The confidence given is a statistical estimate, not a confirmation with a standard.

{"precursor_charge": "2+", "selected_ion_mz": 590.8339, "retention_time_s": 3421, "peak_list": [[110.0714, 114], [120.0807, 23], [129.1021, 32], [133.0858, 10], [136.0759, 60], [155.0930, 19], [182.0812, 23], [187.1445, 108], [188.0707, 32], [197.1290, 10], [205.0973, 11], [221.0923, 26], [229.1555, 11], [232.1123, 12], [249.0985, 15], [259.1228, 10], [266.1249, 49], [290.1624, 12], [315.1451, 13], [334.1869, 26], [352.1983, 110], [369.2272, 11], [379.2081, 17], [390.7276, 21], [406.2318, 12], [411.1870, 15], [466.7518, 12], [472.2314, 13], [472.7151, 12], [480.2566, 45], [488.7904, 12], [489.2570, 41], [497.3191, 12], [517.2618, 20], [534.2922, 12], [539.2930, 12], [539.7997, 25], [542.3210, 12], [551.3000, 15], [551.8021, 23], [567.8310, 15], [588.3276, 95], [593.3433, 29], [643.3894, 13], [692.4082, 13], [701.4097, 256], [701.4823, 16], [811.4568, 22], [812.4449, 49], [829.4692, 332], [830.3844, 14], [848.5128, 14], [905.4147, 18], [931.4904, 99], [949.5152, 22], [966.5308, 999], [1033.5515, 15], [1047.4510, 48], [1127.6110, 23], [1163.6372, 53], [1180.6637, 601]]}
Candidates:
1) TIHQIVRQW | 99%
Modifications: none
Molecular formula: C54H85N17O13
Calculated mass: 1179.6513 Da
Error: +1.7 ppm
Intensity explained: 78%
Bond coverage: 7 of 8
From protein: Multifunctional procollagen lysine hydroxylase and glycosyltransferase LH3 (PLOD3, O60568)
Protein positions: 175-183
Taxon: Homo sapiens
Precursor neutral mass: 1179.653 Da
Residues whose order the peaks leave open: T1-I2
Interpreted peaks: [(966.5308, "y7"), (1180.6637, "parent"), (829.4692, "y6"), (701.4097, "y5"), (110.0714, "imm. H"), (352.1983, "b3"), (187.1445, "a2"), (588.3276, "y4"), (266.1249, "internal-HQ"), (812.4449, "y6-NH3"), (480.2566, "b4"), (489.2570, "y3"), (593.3433, "b5"), (334.1869, "b3-H2O"), (379.2081, "internal-IHQ"), (848.5128, "b7"), (692.4082, "b6"), (472.2314, "y3-NH3"), (315.1451, "y2-H2O"), (488.7904, "b8²⁺"), (497.3191, "internal-QIVR"), (205.0973, "y1"), (197.1290, "b2-H2O")]

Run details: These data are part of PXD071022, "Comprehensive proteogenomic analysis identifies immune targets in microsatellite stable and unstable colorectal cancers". Organism(s): Homo sapiens. The sample: material: primary tumor tissue (colon); clinical group: colorectal adenocarcinoma; extract: HLA class I peptides (W6/32 immunoprecipitation). The peptides under study were measured in the absence of a protease digestion step. Instrument used: Orbitrap Ascend.